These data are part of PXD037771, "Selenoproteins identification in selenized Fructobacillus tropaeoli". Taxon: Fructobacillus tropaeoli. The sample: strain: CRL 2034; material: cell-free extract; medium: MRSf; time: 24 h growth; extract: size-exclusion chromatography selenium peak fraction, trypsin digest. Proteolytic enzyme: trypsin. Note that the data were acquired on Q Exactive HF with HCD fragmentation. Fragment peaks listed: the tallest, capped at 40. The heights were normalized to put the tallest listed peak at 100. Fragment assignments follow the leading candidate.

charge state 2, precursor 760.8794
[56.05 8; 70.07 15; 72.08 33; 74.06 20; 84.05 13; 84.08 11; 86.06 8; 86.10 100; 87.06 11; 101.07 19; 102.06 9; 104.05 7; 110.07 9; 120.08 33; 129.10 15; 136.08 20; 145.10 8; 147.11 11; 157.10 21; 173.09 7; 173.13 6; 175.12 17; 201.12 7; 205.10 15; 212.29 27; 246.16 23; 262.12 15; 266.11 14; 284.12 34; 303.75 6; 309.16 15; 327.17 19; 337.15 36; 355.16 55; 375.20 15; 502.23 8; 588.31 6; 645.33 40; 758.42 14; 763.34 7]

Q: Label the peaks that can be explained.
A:
m/z 175.12: y1
m/z 246.16: y2
m/z 375.20: y3
m/z 588.31: y5
m/z 645.33: y6
m/z 758.42: y7
m/z 284.12: b3
m/z 355.16: b4
m/z 502.23: b5
m/z 763.34: b7
m/z 266.11: b3-H2O
m/z 337.15: b4-H2O
m/z 84.05: a1
m/z 327.17: a4
m/z 145.10: int AT-CO
m/z 173.09: int AT
m/z 262.12: int FN
m/z 72.08: immonium V
m/z 74.06: immonium T
m/z 86.10: immonium L/I
m/z 87.06: immonium N
m/z 101.07: immonium Q
m/z 102.06: immonium E
m/z 120.08: immonium F

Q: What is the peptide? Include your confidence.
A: [-17.0265]-QATAFNFLGNVEAR (confidence 0.99)

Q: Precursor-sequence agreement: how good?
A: The calculated value is m/z 760.8782, and the resulting error is +1.5 ppm.

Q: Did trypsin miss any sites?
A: There are none.

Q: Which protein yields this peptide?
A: Phosphate acyltransferase (plsX, A0A3F3HE58), residues 200 to 213.